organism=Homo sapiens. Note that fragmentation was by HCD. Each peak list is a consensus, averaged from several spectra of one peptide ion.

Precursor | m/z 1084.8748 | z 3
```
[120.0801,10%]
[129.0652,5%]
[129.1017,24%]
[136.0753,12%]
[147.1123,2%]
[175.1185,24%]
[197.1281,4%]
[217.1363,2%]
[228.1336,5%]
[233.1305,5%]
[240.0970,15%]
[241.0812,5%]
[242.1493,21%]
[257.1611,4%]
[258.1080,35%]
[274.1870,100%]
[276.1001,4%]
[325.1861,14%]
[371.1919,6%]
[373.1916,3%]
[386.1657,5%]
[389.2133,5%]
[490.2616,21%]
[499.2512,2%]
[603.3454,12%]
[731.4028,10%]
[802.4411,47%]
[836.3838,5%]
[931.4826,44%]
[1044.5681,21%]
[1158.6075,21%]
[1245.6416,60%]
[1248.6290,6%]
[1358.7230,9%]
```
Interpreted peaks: 136.08 (imm(Y)) | 175.12 (y1) | 228.13 (internal-NL) | 240.10 (internal-QE-H2O) | 242.15 (internal-QL) | 257.16 (y2-NH3) | 258.11 (internal-QE) | 274.19 (y2) | 276.10 (internal-QM(+15.99)) | 371.19 (internal-IQE) | 386.17 (internal-QEQ) | 389.21 (y3) | 490.26 (y4) | 499.25 (internal-IQEQ) | 603.35 (y5) | 731.40 (y6) | 802.44 (y7) | 931.48 (y8) | 1044.57 (y9) | 1158.61 (y10) | 1245.64 (y11) | 1358.72 (y12)
Rank 1: TKNRYC(+57.02)GQLQM(+15.99)IQEQISNLEAQITDVR (prob. 0.90)
Modifications: carbamidomethylation on C6 and oxidation on M11
Calculated monoisotopic mass: 3251.6027 Da
Backbone bonds with an ion: 12 of 26
Source protein: Keratin, type I cytoskeletal 9 (KRT9, P35527)
Residues: 401-427